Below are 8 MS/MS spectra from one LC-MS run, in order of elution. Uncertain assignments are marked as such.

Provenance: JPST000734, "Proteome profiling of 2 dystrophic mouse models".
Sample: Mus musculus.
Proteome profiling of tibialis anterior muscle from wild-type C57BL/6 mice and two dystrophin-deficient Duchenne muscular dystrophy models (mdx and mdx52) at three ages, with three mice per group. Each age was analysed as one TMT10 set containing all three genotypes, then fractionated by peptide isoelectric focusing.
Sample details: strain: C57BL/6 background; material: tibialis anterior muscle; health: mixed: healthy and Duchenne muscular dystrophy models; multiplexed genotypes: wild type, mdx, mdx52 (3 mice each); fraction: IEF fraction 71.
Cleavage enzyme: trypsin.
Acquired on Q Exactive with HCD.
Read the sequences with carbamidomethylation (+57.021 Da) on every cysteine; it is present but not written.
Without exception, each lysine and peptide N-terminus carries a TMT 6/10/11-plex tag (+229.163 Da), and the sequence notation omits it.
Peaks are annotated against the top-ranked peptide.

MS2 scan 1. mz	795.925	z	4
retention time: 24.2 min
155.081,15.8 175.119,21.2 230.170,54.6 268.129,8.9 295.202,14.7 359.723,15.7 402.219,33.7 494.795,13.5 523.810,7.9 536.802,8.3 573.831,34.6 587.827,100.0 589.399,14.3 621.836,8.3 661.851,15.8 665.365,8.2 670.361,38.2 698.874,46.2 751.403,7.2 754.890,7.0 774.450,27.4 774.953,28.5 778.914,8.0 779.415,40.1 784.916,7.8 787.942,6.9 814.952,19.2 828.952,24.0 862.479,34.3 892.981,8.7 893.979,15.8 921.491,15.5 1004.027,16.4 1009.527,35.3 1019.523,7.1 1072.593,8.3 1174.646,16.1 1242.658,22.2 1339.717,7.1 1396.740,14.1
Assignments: [(175.12, "y1 +R"), (589.40, "y3 +GK"), (295.20, "y3²⁺"), (359.72, "y4²⁺ +E"), (1072.59, "y8"), (536.80, "y8²⁺"), (1242.66, "y10 +P(ox)G"), (621.84, "y10²⁺"), (1339.72, "y11 +P"), (670.36, "y11²⁺"), (1396.74, "y12 +G"), (698.87, "y12²⁺"), (1004.03, "y19²⁺"), (402.22, "b2 +GD"), (494.80, "b6²⁺"), (1174.65, "b8 +GE"), (587.83, "b8²⁺"), (779.42, "b13²⁺"), (828.95, "b14²⁺ +V"), (892.98, "b15²⁺ +Q"), (921.49, "b16²⁺ +G"), (661.85, "y11-NH3²⁺"), (155.08, "int. PG"), (268.13, "int. GPP(ox)"), (230.17, "cleaved tag")]
Sequences that fit:
1. GDTGAKGEPGATGVQGPP(ox)GPAGEEGKR, 0.40

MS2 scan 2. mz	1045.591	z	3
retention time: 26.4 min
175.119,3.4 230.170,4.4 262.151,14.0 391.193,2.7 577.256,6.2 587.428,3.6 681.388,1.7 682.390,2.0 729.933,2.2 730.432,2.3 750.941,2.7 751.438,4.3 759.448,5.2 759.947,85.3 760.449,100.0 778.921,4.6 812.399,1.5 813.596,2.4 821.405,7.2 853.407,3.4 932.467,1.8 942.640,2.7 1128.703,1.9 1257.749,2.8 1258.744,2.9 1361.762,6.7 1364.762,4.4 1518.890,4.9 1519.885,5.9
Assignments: [(175.12, "y1 +R"), (587.43, "b1 +K"), (813.60, "b3 +LL"), (942.64, "b4 +E"), (1128.70, "b6 +GE"), (1257.75, "b7 +E"), (750.94, "b9²⁺ +SR"), (230.17, "cleaved tag"), (751.44, "b9²⁺+i"), (1258.74, "b7+i")]
Sequences that fit:
1. KLLEGEESRIN(deam)LPIQTFSALNFR, 0.40
2. KLLEGEESRINLPIQ(deam)TFSALNFR, 0.25
3. KLLEGEESRINLPIQTFSALN(deam)FR, 0.20

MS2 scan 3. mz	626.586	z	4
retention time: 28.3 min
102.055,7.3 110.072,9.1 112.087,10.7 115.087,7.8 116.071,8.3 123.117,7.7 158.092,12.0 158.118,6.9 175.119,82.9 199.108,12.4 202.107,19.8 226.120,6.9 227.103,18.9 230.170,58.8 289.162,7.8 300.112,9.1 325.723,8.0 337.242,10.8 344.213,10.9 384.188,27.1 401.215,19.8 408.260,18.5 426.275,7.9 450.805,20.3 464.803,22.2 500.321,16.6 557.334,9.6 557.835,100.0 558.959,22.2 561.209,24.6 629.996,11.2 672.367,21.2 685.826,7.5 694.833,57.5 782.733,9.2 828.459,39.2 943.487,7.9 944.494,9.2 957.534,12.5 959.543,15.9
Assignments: [(175.12, "y1 +R"), (401.22, "y3 +PE"), (672.37, "y6 +GIT"), (828.46, "y8 +GV"), (943.49, "y9 +N(deam)"), (694.83, "y12²⁺ +CRE"), (344.21, "b1 +N"), (408.26, "b4²⁺ +KGG"), (464.80, "b5²⁺ +L"), (500.32, "b6²⁺ +A"), (557.84, "b7²⁺ +D"), (558.96, "b11³⁺"), (944.49, "b14²⁺ +GVG"), (630.00, "b14³⁺"), (158.09, "y1-NH3"), (384.19, "y3-NH3"), (685.83, "y12-H2O²⁺"), (199.11, "int. TP"), (227.10, "int. PE"), (561.21, "int. DCRE"), (102.06, "imm. E"), (112.09, "imm. R-NH3"), (230.17, "cleaved tag")]
Sequences that fit:
1. NKGGLADCREN(deam)GVGITPER selected as M+1, 0.90

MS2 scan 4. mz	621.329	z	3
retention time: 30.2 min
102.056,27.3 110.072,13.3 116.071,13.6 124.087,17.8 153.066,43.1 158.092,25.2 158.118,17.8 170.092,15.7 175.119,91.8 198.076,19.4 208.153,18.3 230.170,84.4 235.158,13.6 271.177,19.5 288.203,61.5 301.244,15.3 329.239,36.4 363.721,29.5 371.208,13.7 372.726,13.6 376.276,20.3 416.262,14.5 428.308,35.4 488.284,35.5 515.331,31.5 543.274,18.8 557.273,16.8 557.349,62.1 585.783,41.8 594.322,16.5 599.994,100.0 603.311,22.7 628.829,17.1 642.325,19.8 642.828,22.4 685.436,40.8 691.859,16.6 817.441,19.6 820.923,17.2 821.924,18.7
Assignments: [(175.12, "y1 +R"), (288.20, "y2 +L"), (416.26, "y3 +Q"), (515.33, "y4 +V"), (685.44, "y6 +GI"), (158.09, "y1-NH3"), (271.18, "y2-NH3"), (599.99, "precursor-CH4SO³⁺"), (102.06, "imm. E"), (230.17, "cleaved tag")]
Sequences that fit:
1. M(ox)REEE(me)NEGIVQLR, 0.10
2. M(ox)REEENE(me)GIVQLR, 0.10
3. M(ox)RE(me)EENEGIVQLR, 0.10
4. M(ox)REE(me)ENEGIVQLR, 0.10
The peaks do not settle the modification site.

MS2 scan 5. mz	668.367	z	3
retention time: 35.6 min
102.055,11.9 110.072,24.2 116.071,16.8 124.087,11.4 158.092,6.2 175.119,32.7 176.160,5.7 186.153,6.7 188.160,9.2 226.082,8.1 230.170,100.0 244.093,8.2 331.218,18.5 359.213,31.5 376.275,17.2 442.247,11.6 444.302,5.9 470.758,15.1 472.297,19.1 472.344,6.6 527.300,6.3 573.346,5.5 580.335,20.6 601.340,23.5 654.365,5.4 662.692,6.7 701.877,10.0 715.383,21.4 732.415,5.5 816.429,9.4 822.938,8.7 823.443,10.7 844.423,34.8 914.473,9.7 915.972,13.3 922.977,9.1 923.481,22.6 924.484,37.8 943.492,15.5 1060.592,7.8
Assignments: [(175.12, "y1 +R"), (1060.59, "y6"), (580.34, "y7²⁺ +V"), (701.88, "y9²⁺ +NE"), (822.94, "y11²⁺ +LE"), (359.21, "b1 +E"), (472.30, "b2 +L"), (601.34, "b3 +E"), (715.38, "b4 +N"), (844.42, "b5 +E"), (943.49, "b6 +V"), (158.09, "y1-NH3"), (331.22, "a1"), (444.30, "a2"), (573.35, "a3"), (816.43, "a5"), (662.69, "precursor-NH3³⁺"), (226.08, "int. EN-H2O"), (244.09, "int. EN"), (102.06, "imm. E"), (230.17, "cleaved tag"), (823.44, "y11²⁺+i")]
Sequences that fit:
1. ELENEVE(me)NE(me)QKR, 0.85

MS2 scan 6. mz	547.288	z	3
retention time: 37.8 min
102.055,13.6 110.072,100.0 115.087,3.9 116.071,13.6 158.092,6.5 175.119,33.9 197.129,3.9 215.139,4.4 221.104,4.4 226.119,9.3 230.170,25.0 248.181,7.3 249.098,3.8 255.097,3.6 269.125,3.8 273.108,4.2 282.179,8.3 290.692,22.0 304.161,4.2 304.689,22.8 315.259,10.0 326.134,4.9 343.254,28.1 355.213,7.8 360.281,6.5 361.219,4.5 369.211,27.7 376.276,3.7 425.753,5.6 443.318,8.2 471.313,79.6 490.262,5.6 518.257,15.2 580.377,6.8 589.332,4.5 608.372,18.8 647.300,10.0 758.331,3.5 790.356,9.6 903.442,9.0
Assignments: [(175.12, "y1 +R"), (304.16, "y2 +E"), (518.26, "y4 +AE(me)"), (647.30, "y5 +E"), (790.36, "y6 +E(me)"), (903.44, "y7 +L"), (343.25, "b1 +I"), (471.31, "b2 +Q"), (608.37, "b3 +H"), (304.69, "b3²⁺"), (369.21, "b4²⁺ +E"), (425.75, "b5²⁺ +L"), (158.09, "y1-NH3"), (315.26, "a1"), (443.32, "a2"), (580.38, "a3"), (255.10, "int. E(me)E-H2O"), (273.11, "int. E(me)E"), (102.06, "imm. E"), (110.07, "imm. H"), (230.17, "cleaved tag")]
Sequences that fit:
1. IQHELE(me)EAE(me)ER, 0.45
2. LQHELE(me)EAE(me)ER, 0.40
I/L variants: identical fragment masses.

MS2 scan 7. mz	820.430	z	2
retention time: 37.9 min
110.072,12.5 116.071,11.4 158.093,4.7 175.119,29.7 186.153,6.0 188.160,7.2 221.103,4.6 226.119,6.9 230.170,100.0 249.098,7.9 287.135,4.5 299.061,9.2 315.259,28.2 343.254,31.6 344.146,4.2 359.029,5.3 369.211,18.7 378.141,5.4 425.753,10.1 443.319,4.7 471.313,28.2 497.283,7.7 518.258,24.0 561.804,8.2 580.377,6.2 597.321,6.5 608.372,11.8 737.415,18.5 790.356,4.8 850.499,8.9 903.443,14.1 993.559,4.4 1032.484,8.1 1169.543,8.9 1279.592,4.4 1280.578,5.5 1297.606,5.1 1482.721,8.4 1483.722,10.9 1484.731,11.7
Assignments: [(175.12, "y1 +R"), (518.26, "y4 +AE(me)E"), (790.36, "y6 +E(me)E"), (903.44, "y7 +L"), (1032.48, "y8 +E"), (1169.54, "y9 +H"), (1297.61, "y10 +Q"), (343.25, "b1 +I"), (471.31, "b2 +Q"), (608.37, "b3 +H"), (737.42, "b4 +E"), (850.50, "b5 +L"), (425.75, "b5²⁺"), (993.56, "b6 +E(me)"), (497.28, "b6²⁺"), (561.80, "b7²⁺ +E"), (597.32, "b8²⁺ +A"), (158.09, "y1-NH3"), (287.14, "y2-NH3"), (1279.59, "y10-H2O"), (1280.58, "y10-NH3"), (315.26, "a1"), (443.32, "a2"), (580.38, "a3"), (344.15, "int. E(me)EA"), (110.07, "imm. H"), (230.17, "cleaved tag")]
Sequences that fit:
1. IQHELE(me)EAE(me)ER, 0.40
2. LQHELE(me)EAE(me)ER, 0.40
3. IQHELE(me)EAEE(me)R, 0.05

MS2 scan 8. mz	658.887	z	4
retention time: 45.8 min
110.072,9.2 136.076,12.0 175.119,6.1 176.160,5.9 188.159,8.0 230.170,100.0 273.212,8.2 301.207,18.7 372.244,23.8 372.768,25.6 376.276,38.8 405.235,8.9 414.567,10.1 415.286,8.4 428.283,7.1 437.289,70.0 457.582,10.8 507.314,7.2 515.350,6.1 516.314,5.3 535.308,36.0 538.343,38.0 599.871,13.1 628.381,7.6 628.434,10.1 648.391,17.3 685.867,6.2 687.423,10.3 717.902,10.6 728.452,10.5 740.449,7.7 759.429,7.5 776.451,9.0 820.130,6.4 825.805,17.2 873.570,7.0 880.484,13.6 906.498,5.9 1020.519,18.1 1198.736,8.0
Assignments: [(376.28, "y1 +K"), (372.77, "y4²⁺ +VLR"), (873.57, "y5 +E"), (437.29, "y5²⁺"), (1198.74, "y8 +PLD"), (599.87, "y8²⁺"), (538.34, "y10³⁺ +GK"), (301.21, "b1 +A"), (372.24, "b2 +A"), (535.31, "b3 +Y"), (648.39, "b4 +L"), (776.45, "b5 +Q"), (1020.52, "b7 +EN(deam)"), (717.90, "b9²⁺ +GK"), (880.48, "b12²⁺ +PLD"), (515.35, "y2-NH3"), (628.43, "y3-NH3"), (428.28, "y5-H2O²⁺"), (759.43, "b5-NH3"), (273.21, "a1"), (507.31, "a3"), (415.29, "int. GK"), (136.08, "imm. Y"), (230.17, "cleaved tag")]
Sequences that fit:
1. AAYLQEN(deam)GKPLDEVLRK, 0.98